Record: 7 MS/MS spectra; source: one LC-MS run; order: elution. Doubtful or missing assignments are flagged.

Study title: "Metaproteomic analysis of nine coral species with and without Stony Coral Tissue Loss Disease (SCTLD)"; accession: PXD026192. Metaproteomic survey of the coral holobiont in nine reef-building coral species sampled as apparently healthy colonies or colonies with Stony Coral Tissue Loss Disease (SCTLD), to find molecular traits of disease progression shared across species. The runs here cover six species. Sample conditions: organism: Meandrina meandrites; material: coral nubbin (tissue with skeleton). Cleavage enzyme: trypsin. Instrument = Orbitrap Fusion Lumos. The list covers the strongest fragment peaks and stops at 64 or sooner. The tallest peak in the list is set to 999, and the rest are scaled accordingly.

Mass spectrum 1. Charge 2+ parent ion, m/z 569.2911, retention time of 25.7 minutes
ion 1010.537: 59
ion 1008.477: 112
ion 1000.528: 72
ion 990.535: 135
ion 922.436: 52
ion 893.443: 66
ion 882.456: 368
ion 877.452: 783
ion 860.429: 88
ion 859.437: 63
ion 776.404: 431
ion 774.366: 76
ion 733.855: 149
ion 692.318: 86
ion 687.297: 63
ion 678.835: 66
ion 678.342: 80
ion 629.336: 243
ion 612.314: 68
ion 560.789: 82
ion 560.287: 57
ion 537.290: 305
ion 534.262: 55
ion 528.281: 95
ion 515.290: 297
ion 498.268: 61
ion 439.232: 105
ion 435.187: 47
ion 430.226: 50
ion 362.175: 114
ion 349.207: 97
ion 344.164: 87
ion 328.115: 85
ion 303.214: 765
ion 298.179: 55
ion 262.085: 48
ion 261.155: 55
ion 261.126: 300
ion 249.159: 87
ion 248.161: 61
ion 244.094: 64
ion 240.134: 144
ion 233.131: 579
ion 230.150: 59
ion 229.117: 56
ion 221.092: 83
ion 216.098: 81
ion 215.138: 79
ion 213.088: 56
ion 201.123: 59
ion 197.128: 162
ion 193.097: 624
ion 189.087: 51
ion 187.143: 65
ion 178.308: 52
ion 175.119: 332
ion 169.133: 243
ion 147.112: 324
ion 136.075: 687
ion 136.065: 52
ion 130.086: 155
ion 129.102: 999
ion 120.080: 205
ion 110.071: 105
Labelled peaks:
120.080 F immonium
175.119 y1
187.143 internal LT-CO
197.128 b2-CH4SO
213.088 internal PD
215.138 internal LT
233.131 a2
261.126 b2
303.214 y2
344.164 b3-H2O
362.175 b3
430.226 y7-H2O²⁺
439.232 y7²⁺
498.268 y4-NH3
515.290 y4
537.290 precursor-CH4SO²⁺
560.287 precursor-H2O²⁺
612.314 y5-NH3
629.336 y5
776.404 y6
859.437 y7-H2O
860.429 y7-NH3
877.452 y7
990.535 y8
Match: M(+15.99)LTFNPDKR
Confidence: high, 99%

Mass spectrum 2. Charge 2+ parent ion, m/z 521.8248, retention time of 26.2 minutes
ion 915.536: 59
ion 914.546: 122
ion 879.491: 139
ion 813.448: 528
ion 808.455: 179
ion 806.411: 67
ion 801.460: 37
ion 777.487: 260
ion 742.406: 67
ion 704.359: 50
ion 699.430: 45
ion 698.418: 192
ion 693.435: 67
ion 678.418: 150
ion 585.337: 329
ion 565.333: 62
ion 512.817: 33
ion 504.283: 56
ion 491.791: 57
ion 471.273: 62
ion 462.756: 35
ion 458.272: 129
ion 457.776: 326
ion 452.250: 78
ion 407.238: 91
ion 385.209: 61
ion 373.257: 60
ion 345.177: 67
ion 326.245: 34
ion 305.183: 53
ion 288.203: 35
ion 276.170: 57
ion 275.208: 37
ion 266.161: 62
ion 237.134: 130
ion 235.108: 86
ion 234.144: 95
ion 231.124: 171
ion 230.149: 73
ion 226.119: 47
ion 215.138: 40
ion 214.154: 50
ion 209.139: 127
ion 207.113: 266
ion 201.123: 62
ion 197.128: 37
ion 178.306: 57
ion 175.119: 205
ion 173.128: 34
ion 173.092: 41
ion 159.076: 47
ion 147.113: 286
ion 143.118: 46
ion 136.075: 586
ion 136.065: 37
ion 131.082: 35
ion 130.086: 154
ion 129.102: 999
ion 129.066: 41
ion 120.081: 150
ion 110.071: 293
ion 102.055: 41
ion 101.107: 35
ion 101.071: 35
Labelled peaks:
101.107 a1
110.071 H immonium
120.081 F immonium
129.102 y1-H2O
130.086 y1-NH3
147.113 y1
234.144 y2
266.161 b2
305.183 y3
326.245 internal VLL
452.250 y4
457.776 y8²⁺
512.817 precursor-H2O²⁺
565.333 y5
678.418 y6
777.487 y7
914.546 y8
Match: KHVLLFASK
Confidence: high, 99%

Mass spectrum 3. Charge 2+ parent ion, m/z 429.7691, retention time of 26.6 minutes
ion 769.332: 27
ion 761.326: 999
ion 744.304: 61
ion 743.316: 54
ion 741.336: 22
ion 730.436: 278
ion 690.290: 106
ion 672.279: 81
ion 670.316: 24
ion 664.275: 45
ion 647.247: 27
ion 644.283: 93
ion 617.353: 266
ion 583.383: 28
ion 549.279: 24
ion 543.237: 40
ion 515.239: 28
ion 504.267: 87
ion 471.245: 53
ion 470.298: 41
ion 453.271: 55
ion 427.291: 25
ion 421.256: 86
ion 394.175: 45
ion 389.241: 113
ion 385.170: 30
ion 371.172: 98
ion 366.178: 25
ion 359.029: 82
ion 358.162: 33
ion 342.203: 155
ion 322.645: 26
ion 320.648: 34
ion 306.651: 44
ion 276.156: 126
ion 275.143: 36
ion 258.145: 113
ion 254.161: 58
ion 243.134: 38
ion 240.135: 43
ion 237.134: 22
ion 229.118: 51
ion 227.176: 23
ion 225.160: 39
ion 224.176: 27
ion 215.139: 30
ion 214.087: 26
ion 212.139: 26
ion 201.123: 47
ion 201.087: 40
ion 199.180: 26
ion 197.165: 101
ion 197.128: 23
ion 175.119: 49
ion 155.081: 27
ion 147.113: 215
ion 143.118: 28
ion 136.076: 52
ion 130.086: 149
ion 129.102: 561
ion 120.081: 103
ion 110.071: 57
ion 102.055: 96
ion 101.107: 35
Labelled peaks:
101.107 a1
102.055 E immonium
129.102 y1-H2O
130.086 y1-NH3
147.113 y1
224.176 b2-H2O
225.160 b2-NH3
258.145 y2-H2O
276.156 y2
342.203 internal ILD
358.162 internal DIE
389.241 y3
421.256 precursor-NH3²⁺
453.271 b4-NH3
470.298 b4
471.245 internal LDIE
504.267 y4
583.383 b5
617.353 y5
730.436 y6
Match: KILDIEK
Confidence: very low, 20%
Close rivals: KLIDLEK - very low, 20%; KILDLEK - very low, 20%; KLIDIEK - very low, 20%
Leucine and isoleucine cannot be told apart here.

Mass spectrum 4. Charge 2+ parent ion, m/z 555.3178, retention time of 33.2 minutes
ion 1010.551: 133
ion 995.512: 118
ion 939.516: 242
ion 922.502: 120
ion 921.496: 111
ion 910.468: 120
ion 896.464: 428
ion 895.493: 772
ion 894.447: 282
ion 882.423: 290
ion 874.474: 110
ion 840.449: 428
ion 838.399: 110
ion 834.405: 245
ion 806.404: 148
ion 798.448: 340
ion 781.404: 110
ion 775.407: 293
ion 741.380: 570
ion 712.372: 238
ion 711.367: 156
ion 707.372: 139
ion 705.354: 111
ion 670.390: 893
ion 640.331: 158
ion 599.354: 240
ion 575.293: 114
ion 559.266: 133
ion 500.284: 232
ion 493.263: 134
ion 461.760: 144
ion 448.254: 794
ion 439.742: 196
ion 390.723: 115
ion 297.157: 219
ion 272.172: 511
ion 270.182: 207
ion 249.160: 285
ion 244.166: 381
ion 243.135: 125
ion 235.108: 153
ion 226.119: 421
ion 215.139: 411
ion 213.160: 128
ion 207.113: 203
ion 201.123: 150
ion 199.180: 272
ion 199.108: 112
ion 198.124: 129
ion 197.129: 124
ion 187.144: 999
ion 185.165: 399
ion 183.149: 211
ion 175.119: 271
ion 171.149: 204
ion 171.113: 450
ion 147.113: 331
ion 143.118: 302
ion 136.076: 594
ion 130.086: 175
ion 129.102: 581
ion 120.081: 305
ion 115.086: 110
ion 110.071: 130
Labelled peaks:
120.081 F immonium
129.102 y1-H2O
130.086 y1-NH3
143.118 a2
147.113 y1
171.113 b2
201.123 y2-NH3
270.182 b3
493.263 y5
599.354 b6-H2O
640.331 y6
741.380 y7
840.449 y8
874.474 b9-H2O
939.516 y9
1010.551 y10
Match: VAVVTFSSTAK
Confidence: fairly high, 90%

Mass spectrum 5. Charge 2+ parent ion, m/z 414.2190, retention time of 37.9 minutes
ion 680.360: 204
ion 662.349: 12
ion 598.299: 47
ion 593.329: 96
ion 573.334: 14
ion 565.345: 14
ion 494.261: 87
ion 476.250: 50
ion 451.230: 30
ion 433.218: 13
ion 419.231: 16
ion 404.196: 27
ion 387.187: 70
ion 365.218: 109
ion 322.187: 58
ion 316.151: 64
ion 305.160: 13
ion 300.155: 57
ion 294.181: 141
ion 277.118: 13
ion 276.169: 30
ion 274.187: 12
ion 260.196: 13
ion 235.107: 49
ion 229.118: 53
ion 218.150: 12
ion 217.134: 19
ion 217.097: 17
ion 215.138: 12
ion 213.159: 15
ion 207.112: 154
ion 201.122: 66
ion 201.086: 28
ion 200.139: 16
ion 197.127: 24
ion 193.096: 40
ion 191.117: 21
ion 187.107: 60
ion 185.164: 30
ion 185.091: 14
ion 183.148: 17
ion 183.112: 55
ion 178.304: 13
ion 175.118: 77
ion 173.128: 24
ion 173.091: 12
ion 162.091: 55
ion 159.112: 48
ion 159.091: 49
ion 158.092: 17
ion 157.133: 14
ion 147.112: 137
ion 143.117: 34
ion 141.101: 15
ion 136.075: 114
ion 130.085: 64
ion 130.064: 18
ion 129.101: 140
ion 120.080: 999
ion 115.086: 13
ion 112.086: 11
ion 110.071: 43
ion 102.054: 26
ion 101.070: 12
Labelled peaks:
102.054 E immonium
120.080 F immonium
129.101 y1-H2O
130.085 y1-NH3
147.112 y1
159.112 internal SV-CO
173.091 internal EA-CO
187.107 internal SV
201.086 internal EA
201.122 internal VE-CO
207.112 a2
217.097 b2-H2O
229.118 internal VE
235.107 b2
276.169 y2-H2O
294.181 y2
300.155 internal VEA
316.151 internal SVE
365.218 y3
387.187 internal SVEA
476.250 y4-H2O
494.261 y4
593.329 y5
662.349 y6-H2O
680.360 y6
Match: FSVEAFK
Confidence: fairly high, 95%

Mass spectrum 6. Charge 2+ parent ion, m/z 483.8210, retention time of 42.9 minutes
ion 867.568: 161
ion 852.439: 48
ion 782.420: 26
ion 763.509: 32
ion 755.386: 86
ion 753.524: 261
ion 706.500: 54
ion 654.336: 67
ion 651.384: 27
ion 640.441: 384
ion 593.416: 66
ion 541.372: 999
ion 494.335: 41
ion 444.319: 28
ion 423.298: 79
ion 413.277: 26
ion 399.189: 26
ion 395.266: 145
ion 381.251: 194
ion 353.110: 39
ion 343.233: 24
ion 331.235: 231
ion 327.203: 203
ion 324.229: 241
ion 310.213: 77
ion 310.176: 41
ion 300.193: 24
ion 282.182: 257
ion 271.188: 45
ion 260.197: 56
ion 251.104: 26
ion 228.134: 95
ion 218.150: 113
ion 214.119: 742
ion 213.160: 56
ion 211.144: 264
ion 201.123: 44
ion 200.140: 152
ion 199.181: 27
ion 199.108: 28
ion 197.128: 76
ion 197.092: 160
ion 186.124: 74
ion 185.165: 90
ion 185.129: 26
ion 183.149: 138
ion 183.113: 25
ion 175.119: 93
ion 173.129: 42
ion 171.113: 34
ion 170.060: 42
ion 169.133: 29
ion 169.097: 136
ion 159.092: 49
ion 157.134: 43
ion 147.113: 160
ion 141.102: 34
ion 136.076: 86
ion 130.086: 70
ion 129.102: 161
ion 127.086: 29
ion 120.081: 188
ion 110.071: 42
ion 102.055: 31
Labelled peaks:
129.102 y1-H2O
130.086 y1-NH3
147.113 y1
157.134 internal LA-CO
169.133 internal VP-CO
183.149 internal PI-CO
185.129 internal LA
185.165 internal IV-CO
186.124 a2
197.092 b2-NH3
197.128 internal VP
200.140 y2-H2O
201.123 y2-NH3
211.144 internal PI
213.160 internal IV
214.119 b2
218.150 y2
228.134 internal NI
271.188 y5²⁺
310.176 b3-NH3
310.213 internal IVP
324.229 internal PIL
327.203 b3
331.235 y3
395.266 internal PILA
423.298 internal IVPI
444.319 y4
541.372 y5
640.441 y6
753.524 y7
867.568 y8
Match: VNIVPILAK
Confidence: fairly high, 95%

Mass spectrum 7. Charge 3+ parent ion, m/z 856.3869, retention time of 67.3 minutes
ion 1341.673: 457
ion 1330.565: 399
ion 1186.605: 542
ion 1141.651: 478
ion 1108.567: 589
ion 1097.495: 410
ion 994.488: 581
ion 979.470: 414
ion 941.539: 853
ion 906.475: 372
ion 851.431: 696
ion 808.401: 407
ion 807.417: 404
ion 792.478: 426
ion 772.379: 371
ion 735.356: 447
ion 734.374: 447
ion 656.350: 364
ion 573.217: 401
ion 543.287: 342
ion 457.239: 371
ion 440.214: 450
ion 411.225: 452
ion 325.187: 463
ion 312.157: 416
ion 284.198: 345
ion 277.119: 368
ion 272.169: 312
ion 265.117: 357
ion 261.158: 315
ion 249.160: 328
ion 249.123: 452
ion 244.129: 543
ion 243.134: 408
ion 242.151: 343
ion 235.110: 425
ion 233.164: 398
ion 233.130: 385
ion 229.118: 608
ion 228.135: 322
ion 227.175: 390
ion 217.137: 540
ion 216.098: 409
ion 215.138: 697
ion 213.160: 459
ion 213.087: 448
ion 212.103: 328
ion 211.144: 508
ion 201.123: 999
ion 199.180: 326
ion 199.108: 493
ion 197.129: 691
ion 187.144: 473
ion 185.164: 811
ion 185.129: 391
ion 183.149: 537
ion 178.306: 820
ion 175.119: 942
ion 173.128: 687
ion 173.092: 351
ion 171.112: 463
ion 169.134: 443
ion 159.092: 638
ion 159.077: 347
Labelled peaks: no ion series assigned
Match: no reliable match